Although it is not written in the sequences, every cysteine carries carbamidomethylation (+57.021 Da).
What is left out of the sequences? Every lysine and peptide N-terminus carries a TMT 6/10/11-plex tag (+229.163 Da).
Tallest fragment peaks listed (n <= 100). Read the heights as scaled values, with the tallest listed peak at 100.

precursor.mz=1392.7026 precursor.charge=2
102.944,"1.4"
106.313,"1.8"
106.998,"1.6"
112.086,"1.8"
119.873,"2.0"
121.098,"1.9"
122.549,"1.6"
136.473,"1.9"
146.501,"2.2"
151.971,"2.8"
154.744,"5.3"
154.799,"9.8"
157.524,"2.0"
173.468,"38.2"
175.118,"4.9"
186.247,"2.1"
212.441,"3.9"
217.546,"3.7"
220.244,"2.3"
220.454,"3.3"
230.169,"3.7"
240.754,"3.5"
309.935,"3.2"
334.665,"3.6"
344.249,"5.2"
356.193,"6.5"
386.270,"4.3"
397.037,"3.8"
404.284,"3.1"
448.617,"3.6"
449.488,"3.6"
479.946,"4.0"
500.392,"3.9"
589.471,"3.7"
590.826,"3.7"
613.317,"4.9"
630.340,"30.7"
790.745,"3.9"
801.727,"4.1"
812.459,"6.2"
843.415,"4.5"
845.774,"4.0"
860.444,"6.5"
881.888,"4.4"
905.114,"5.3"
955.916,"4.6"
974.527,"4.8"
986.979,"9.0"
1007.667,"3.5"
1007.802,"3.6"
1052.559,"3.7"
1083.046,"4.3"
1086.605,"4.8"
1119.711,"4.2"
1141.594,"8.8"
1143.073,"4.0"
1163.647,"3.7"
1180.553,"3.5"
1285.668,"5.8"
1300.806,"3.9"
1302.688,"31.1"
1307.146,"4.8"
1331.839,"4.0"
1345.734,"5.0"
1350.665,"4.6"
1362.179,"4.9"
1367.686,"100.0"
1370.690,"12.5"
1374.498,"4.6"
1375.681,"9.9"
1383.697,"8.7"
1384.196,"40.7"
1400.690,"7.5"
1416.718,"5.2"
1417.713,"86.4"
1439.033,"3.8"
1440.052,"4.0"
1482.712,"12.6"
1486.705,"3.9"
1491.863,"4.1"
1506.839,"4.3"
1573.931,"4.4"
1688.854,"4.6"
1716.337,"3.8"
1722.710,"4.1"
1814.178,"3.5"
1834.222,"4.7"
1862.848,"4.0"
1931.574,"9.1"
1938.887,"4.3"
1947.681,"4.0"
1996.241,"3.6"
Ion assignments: 112.086 Imm-R-17 | 175.118 y1 | 230.169 cleaved tag | 356.193 y3-17 | 386.270 b1 | 613.317 b3-17 | 630.340 b3 | 812.459 y7 | 843.415 b5-17 | 860.444 b5 | 986.979 b15^2+ | 1083.046 b17-18^2+ | 1086.605 b7 | 1141.594 y10 | 1285.668 b9-17 | 1302.688 b9 | 1350.665 y12-17 | 1367.686 y12 | 1383.697 parent-18^2+ | 1384.196 parent-17^2+ | 1400.690 b10-17 | 1417.713 b10 | 1482.712 y13
Potential peptides:
#1 REDMVILTDDPENTNPITQPTR - good
Modifications: only the fixed ones | Error: -2.0 ppm | Bonds covered: 9 of 21 | Taxon: Chaetomium thermophilum | Observed mass: 2783.391 Da

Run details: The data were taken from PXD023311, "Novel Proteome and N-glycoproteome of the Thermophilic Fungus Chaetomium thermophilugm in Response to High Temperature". The sample analysed here came from Thermochaetoides thermophila. Recorded for this sample: strain: CGMCC 3.17990; material: mycelium; medium: CCM medium; time: 3 days growth; temperature: 30, 50 and 55 °C mixed in one TMT set; fraction: 6. Cleaved with trypsin. Mass spectrometer: Q Exactive Plus. Fragmentation method: HCD.